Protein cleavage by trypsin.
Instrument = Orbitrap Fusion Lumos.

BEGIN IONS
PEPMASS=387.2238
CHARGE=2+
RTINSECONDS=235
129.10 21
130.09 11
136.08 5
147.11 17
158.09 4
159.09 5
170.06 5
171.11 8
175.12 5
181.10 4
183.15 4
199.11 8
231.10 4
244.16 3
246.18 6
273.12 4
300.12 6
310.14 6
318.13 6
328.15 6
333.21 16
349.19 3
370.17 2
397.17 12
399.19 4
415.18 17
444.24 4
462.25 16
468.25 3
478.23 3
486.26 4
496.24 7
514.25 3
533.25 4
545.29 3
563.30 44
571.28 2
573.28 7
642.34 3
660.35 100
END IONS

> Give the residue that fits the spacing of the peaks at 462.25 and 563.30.
The two peaks differ by 101.05; this matches threonine (T), residue mass 101.05.

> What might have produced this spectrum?
IPTESVK
Reliability: very high, 99%

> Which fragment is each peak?
y(1)-H2O at 129.10 | y(1)-NH3 at 130.09 | y(1) at 147.11 | internal-PT-CO at 171.11 | internal-PT-H2O at 181.10 | a(2) at 183.15 | internal-PT at 199.11 | internal-TE at 231.10 | y(2) at 246.18 | internal-TES-H2O at 300.12 | internal-PTE-H2O at 310.14 | internal-TES at 318.13 | internal-PTE at 328.15 | y(3) at 333.21 | internal-PTES at 415.18 | y(4)-H2O at 444.24 | y(4) at 462.25 | internal-PTESV at 514.25 | y(5)-H2O at 545.29 | y(5) at 563.30 | y(6)-H2O at 642.34 | y(6) at 660.35

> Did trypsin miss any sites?
No missed cleavages.